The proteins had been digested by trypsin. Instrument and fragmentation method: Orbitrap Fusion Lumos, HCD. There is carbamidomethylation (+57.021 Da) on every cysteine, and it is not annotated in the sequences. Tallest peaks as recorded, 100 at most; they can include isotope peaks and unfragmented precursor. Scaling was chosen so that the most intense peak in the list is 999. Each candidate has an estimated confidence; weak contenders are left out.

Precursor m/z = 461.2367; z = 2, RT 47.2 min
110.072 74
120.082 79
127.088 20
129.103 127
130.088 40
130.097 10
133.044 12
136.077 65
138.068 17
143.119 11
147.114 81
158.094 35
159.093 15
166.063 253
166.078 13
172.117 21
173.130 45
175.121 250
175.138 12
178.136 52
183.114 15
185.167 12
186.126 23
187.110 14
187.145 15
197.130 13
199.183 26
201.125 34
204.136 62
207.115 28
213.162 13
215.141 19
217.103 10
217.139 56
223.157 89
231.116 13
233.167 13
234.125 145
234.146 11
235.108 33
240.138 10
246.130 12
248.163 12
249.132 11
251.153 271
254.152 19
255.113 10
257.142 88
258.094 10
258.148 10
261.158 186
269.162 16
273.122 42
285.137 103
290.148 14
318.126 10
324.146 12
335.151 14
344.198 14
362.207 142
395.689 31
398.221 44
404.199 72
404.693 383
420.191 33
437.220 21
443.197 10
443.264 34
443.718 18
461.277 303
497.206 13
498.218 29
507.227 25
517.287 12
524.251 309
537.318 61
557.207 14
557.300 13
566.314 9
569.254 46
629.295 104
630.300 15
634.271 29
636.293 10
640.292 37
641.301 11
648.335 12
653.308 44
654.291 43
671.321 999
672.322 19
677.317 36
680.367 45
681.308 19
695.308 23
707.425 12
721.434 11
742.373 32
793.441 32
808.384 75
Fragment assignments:
H immonium	110.072
F immonium	120.082
y1-NH3	158.094
y1	175.121
FS-CO internal	207.115
a2	223.157
b4-H2O^2	234.125
FS internal	235.108
b2	251.153
HF-CO internal	257.142
HF-CO internal 13C	258.148
y2-NH3	273.122
HF internal	285.137
y2	290.148
y6-H2O^2	395.689
b3	398.221
y6^2	404.693
y3-NH3	420.191
y3	437.220
FSFD internal	497.206
y4-NH3	507.227
y4	524.251
y5-H2O	653.308
y5-NH3	654.291
y5	671.321
y5 13C	672.322
y6	808.384
ID: IHFSFDR, secure, 99%
Molecular formula: C43H60N12O11
Theoretical neutral mass: 920.4505 Da
Error: +9.1 ppm
Matched intensity: 55%
Bond coverage: 6 of 6
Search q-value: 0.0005
Order not fixed by the main ion series: none